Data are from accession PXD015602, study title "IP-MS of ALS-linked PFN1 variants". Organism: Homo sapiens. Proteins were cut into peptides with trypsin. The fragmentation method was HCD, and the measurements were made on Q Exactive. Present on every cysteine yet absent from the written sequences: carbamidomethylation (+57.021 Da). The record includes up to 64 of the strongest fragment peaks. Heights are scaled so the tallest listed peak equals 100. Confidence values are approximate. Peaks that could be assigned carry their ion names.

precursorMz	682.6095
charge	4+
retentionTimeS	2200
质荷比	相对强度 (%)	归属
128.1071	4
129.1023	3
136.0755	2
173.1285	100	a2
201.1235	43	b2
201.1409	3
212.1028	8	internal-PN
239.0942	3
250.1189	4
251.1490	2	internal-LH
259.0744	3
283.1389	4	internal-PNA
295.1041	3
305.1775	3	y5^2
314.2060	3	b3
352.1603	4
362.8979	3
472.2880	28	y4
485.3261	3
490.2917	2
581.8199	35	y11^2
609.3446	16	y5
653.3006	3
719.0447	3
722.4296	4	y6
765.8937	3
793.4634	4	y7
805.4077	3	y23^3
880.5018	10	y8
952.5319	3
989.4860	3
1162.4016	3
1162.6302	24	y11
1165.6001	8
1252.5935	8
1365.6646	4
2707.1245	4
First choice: TVLSSSLNNHPQTSVPNASALHPSLR
Chance of being right: 90%
PTMs: none; Monoisotopic mass: 2726.4100 Da; Error: -0.4 ppm; Backbone bonds with an ion: 8 of 25; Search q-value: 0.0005; From protein: CREB-regulated transcription coactivator 3 (CRTC3, Q6UUV7)